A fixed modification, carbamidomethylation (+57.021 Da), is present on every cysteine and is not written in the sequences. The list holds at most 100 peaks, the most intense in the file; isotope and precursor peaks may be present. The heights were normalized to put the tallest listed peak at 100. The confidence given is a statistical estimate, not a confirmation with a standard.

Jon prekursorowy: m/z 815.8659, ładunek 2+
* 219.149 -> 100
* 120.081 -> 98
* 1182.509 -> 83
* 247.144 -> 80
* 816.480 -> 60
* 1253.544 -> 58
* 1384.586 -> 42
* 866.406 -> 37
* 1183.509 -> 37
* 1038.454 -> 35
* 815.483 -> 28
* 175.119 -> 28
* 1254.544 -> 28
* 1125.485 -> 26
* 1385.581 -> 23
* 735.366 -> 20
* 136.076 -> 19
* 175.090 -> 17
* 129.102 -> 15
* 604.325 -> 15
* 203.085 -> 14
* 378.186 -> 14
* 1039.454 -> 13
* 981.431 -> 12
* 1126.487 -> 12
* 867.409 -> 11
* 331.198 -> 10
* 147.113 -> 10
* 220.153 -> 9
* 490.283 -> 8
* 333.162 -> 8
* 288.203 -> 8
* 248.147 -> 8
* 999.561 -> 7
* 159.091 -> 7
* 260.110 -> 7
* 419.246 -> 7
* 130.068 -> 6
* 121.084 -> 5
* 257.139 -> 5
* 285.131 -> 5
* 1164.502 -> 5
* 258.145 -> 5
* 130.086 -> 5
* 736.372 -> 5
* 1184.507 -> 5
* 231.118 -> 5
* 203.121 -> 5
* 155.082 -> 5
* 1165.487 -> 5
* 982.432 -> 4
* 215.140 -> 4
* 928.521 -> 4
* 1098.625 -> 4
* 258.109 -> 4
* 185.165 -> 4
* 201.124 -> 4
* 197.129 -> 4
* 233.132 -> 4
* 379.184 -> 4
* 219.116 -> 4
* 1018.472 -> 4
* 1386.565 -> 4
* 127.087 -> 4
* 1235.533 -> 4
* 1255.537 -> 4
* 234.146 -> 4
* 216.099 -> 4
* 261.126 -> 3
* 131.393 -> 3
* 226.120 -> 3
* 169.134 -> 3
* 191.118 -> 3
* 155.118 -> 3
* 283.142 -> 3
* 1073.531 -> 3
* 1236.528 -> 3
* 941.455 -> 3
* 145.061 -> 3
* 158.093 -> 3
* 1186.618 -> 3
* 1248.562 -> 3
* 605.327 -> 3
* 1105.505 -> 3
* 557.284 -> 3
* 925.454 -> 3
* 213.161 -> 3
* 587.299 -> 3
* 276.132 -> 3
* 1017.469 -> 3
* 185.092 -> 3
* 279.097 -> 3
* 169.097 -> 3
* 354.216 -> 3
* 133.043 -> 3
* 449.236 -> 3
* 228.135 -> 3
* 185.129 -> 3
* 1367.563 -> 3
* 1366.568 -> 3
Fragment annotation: 175.119 y1 +R; 288.203 y2 +I; 419.246 y3 +M; 490.283 y4 +A; 604.325 y5 +N; 735.366 y6 +M; 866.406 y7 +M; 981.431 y8 +D; 1038.454 y9 +G; 1125.485 y10 +S; 1182.509 y11 +G; 1253.544 y12 +A; 1384.586 y13 +M; 247.144 b2 +FV; 378.186 b3 +M; 158.093 y1-NH3; 587.299 y5-NH3; 1164.502 y11-H2O; 1165.487 y11-NH3; 1235.533 y12-H2O; 1366.568 y13-H2O; 1367.563 y13-NH3; 219.149 a2; 145.061 int. GS; 175.090 int. MA-CO; 203.085 int. MA; 203.121 int. VM-CO; 216.099 int. AGS; 231.118 int. VM; 120.081 Imm-F; 121.084 Imm-F+i; 220.153 a2+i; 248.147 b2+i; 605.327 y5+i; 736.372 y6+i; 867.409 y7+i; 982.432 y8+i; 1039.454 y9+i; 1126.487 y10+i; 1183.509 y11+i; 1184.507 y11+2i; 1236.528 y12-H2O+i; 1254.544 y12+i; 1255.537 y12+2i; 1385.581 y13+i
Best candidate: FVMAGSGDMMNAMIR
Match confidence: 99%
Alternatives: none
Molecular formula: C67H111N19O20S4; Precursor mass error: +2.3 ppm; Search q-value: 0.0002; Measured neutral mass: 1629.717 Da; Order taken from the database: F1-V2

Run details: Digestion enzyme: trypsin. Setup: Q Exactive HF, HCD.